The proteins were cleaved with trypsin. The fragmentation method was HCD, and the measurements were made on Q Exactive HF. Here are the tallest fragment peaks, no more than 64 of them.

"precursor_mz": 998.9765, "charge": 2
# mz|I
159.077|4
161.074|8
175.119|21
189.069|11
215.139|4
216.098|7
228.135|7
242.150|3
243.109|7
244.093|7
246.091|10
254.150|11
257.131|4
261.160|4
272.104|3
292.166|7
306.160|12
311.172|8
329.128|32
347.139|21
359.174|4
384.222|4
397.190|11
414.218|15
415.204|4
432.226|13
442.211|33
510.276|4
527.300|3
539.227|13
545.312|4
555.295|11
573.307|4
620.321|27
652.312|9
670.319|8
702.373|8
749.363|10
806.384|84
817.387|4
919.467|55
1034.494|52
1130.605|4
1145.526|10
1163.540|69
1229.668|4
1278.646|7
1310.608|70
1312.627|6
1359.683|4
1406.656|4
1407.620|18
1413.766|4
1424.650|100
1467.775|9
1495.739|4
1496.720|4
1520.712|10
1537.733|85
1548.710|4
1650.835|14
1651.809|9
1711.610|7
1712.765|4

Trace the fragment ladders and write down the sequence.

With a charge of 2+, the precursor at m/z 998.9765 amounts to 1995.938 Da as a neutral molecule.

y ions, from the C-terminus, starting at water plus a proton (19.018):
y1 175.119: +156.101 = R
y2 306.160: +131.041 = M
y? 620.321: +314.161 = a gap that fits K + W (order open)
y? 749.363: +129.042 = E
y? 806.384: +57.021 = G
y? 919.467: +113.083 = L/I
y? 1034.494: +115.027 = D
y? 1163.540: +129.046 = E
y? 1310.608: +147.068 = F
y? 1424.650: +114.042 = N
y? 1537.733: +113.083 = L/I
From the last y ion to the intact peptide (MH+): 459.21 = residues not identified by this step

The b-ion series, read from the N-terminus, with a start of 1.007 (one proton):
b2 189.069: +188.062 = a gap that fits G + M, or S + T (order open)
b3 246.091: +57.022 = G
b4 347.139: +101.048 = T
b6 573.307: +226.168 = a mass that would fit L/I + L/I

Across the two ladders, b 347.139 to the complement of y 1537.733: 113.08 = L/I

Combined: (188.062 Da)GTLLNFEDLGE(314.161 Da)MR. These steps give only the mass of each gap. I and L are not distinguished.

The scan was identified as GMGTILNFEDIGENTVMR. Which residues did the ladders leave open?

188.062: GM, 188.062 by calculation
314.161: NTV, 314.159 by calculation
Total: 1995.939 Da calculated, 1995.938 Da from the precursor.

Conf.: confident, 99%
Matched peaks:
ion	m/z
y12	1424.650
y13	1537.733
y7	806.384
y11	1310.608
y10	1163.540
y8	919.467
y9	1034.494
b5-H2O	442.211
b4-H2O	329.128
y5	620.321
y1	175.119
b4	347.139
y12-NH3	1407.620
y2	306.160
b2	189.069
b6-H2O	555.295
y10-H2O	1145.526
y13-NH3	1520.712
b3	246.091
y6	749.363
a2	161.074
b7-NH3	670.319
int(EN)	244.093
int(NT)	216.098
int(LN)	228.135
a6	545.312
int(GT)	159.077
int(TI)	215.139
b6	573.307
b8-NH3	817.387